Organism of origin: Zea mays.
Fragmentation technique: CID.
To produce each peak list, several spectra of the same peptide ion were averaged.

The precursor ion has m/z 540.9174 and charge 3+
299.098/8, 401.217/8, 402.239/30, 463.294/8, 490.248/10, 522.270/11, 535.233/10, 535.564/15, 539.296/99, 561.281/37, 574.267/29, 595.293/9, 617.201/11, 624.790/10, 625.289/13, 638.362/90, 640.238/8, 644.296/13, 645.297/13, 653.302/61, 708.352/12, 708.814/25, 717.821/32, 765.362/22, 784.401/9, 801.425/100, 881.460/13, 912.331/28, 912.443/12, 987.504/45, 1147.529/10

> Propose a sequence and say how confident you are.
WEGTC(cam)WYVHNLR
Confidence: confident

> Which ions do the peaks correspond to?
- y3, 402.24
- y4, 539.30
- y5, 638.36
- y6, 801.43
- y6(2+), 401.22
- y7, 987.50
- y8, 1147.53
- y8(2+), 574.27
- y9(2+), 624.79
- y10(2+), 653.30
- y11(2+), 717.82
- y4-NH3, 522.27
- y6-NH3, 784.40
- y10-H2O(2+), 644.30
- y11-H2O(2+), 708.81
- precursor-NH3(3+), 535.23
- precursor-NH3(3+) 13C, 535.56
- y9(2+) 13C, 625.29